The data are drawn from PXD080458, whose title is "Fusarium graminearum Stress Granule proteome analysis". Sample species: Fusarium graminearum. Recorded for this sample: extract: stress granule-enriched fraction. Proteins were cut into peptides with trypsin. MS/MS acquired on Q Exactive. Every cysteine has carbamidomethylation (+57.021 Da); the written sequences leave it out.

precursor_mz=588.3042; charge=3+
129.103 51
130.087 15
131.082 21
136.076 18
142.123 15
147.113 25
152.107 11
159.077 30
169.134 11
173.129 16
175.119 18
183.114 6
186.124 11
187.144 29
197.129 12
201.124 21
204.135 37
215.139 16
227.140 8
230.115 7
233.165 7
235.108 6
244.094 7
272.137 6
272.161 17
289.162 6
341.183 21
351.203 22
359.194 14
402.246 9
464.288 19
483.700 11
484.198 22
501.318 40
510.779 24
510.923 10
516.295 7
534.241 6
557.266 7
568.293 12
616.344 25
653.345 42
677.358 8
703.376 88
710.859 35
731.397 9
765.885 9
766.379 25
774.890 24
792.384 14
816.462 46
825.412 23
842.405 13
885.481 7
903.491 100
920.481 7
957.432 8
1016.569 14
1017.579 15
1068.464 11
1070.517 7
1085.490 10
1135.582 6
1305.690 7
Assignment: LTQDGLDGRVEDLFGK, probability 0.99
PTMs: none
Mass error: +0.6 ppm
Matched intensity: 37%
Backbone bonds with an ion: 10 of 15
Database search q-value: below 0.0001
Measured neutral mass: 1761.891 Da
Explained peaks:
129.103 y1-H2O
653.345 y12++
204.135 y2
710.859 y13++
187.144 a2
147.113 y1
766.379 y14-NH3++
510.779 y9++
774.890 y14++
825.412 y15++
351.203 y3
464.288 y4
215.139 b2
130.087 y1-NH3
197.129 b2-H2O
568.293 y10++
186.124 y2-H2O
765.885 y14-H2O++
1305.690 y12
1135.582 y10